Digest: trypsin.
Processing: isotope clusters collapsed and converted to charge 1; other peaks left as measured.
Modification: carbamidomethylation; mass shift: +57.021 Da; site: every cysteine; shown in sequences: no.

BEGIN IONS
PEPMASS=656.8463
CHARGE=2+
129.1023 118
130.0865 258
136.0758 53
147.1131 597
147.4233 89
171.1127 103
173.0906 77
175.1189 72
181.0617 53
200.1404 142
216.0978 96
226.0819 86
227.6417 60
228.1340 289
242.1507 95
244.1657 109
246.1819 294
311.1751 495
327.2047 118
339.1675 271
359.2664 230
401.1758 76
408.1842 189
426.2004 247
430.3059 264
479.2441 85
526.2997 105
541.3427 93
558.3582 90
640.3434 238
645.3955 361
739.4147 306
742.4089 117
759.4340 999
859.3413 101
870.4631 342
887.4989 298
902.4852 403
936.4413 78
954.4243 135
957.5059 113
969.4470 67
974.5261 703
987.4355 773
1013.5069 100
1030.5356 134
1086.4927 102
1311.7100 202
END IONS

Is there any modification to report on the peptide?
Yes, the peptide has cyclisation to pyroglutamate on the N-terminus.

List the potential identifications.
[-17.0265]-QNLSQNSQALVK, very high, 99%

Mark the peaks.
147.1131 (y1 +K) | 246.1819 (y2 +V) | 359.2664 (y3 +L) | 430.3059 (y4 +A) | 558.3582 (y5 +Q) | 645.3955 (y6 +S) | 759.4340 (y7 +N) | 887.4989 (y8 +Q) | 974.5261 (y9 +S) | 226.0819 (b2 +[-17.0265]-QN) | 339.1675 (b3 +L) | 426.2004 (b4 +S) | 954.4243 (b9) | 129.1023 (y1-H2O) | 130.0865 (y1-NH3) | 541.3427 (y5-NH3) | 742.4089 (y7-NH3) | 870.4631 (y8-NH3) | 957.5059 (y9-NH3) | 408.1842 (b4-H2O) | 311.1751 (a3) | 200.1404 (NL-CO internal) | 216.0978 (SQ internal) | 228.1340 (NL internal) | 401.1758 (NSQA internal)

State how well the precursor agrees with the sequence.
Theoretical m/z 656.8464; mass error -0.2 ppm.

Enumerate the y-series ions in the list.
y1, y2, y3, y4, y5, y6, y7, y8 and y9.